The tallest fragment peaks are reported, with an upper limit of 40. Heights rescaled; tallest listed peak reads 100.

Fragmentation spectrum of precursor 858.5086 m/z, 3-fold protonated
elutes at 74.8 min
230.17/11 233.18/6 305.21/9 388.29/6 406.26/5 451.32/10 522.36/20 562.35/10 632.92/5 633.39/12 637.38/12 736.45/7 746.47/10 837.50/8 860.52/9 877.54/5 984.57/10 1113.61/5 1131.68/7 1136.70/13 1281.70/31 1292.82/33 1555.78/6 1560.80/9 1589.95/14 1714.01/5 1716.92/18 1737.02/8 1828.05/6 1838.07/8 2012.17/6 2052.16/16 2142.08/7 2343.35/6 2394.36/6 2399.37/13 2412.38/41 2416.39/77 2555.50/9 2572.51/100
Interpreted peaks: {"1292.82": "b7", "1281.70": "y9", "522.36": "y2", "2052.16": "b14", "1589.95": "b10", "637.38": "y3", "633.39": "b4", "746.47": "b5", "562.35": "b3", "451.32": "y1", "984.57": "y6", "305.21": "tag ion", "860.52": "b6", "1737.02": "b11", "837.50": "y5", "1838.07": "b12", "736.45": "y4", "2012.17": "y13", "1828.05": "y11", "1714.01": "y10", "406.26": "b1", "1113.61": "y7"}
Leading candidate: (+304.21)-TGVAINK(+304.21)PAEFTVDAK(+304.21) (prob. 99%)
Mods: a TMTpro tag on the N-terminus, a TMTpro tag on K7 and a TMTpro tag on K16
Molecular formula: C98[13C]21H196N22[15N]6O33
Error: -0.3 ppm
Intensity explained: 43%
Cleavages seen: 13 of 15
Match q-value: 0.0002
Species: Rattus norvegicus
Measured neutral mass: 2572.504 Da
Residues the ladder does not order: G2-V3, P8-A9

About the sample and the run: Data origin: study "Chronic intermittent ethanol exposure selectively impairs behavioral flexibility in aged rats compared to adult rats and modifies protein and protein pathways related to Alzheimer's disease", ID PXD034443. The specimen is from Rattus norvegicus. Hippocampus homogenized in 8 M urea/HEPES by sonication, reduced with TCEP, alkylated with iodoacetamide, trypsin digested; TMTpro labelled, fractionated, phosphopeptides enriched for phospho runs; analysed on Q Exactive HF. Proteins were subjected to digestion with trypsin. The peptides were measured on Q Exactive HF.